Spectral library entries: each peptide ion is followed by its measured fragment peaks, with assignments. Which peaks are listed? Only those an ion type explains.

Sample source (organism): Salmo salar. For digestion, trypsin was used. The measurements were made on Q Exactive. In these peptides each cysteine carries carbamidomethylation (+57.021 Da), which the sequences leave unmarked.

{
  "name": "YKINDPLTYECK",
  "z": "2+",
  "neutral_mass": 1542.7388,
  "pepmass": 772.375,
  "mz_array": [292.166, 307.143, 312.192, 405.249, 436.186, 475.256, 519.291, 599.249, 604.300, 634.315, 690.840, 700.296, 892.422, 910.433, 1025.449, 1122.479, 1139.505, 1252.583],
  "intensity_array": [507, 472, 101, 281, 121, 36, 33, 311, 94, 211, 63, 339, 94, 1000, 123, 37, 296, 327],
  "annotation": ["b2+", "y2+", "internal-PLT", "b3+", "y3+", "internal-PLTY", "b4+", "y4+", "internal-PLTYE", "b5+", "y11++", "y5+", "y7-H2O+", "y7+", "y8+", "y9-NH3+", "y9+", "y10+"]
}
ID confidence: 0.99

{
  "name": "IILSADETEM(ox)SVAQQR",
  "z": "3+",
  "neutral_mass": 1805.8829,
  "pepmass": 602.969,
  "mz_array": [175.119, 199.181, 227.176, 303.177, 431.234, 502.274, 601.340, 688.375, 771.413, 835.406, 954.474, 972.477],
  "intensity_array": [591, 764, 496, 230, 183, 1000, 308, 532, 256, 190, 98, 376],
  "annotation": ["y1+", "a2+", "b2+", "y2+", "y3+", "y4+", "y5+", "y6+", "y7-CH4SO+", "y7+", "b9-H2O+", "b9+"]
}
ID confidence: 0.99

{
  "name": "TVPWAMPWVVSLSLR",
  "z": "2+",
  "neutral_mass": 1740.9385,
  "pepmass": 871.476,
  "mz_array": [159.091, 173.128, 256.144, 284.139, 355.175, 383.206, 482.275, 486.218, 575.348, 674.416, 773.490, 959.568, 1056.617, 1187.660, 1258.695, 1444.773],
  "intensity_array": [96, 91, 237, 304, 604, 33, 18, 86, 38, 34, 32, 23, 1000, 248, 307, 71],
  "annotation": ["imm. W", "a2+", "internal-PW-CO", "internal-PW", "internal-PWA", "internal-VPW", "internal-PWVV", "internal-PWAM", "y5+", "y6+", "y7+", "y8+", "y9+", "y10+", "y11+", "y12+"]
}
ID confidence: 0.99

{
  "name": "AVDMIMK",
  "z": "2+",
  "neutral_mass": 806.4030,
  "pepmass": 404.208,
  "mz_array": [171.112, 217.136, 219.079, 245.131, 247.074, 260.142, 278.153, 346.142, 360.158, 391.236, 459.226, 491.199, 522.276, 620.282, 637.303, 736.368],
  "intensity_array": [253, 144, 407, 117, 1000, 122, 905, 94, 577, 224, 41, 33, 210, 30, 709, 88],
  "annotation": ["b2+", "internal-MI-CO", "internal-DM-CO", "internal-MI", "internal-DM", "y2-H2O+", "y2+", "internal-VDM", "internal-DMI", "y3+", "internal-VDMI", "internal-DMIM", "y4+", "y5-NH3+", "y5+", "y6+"]
}
ID confidence: 0.98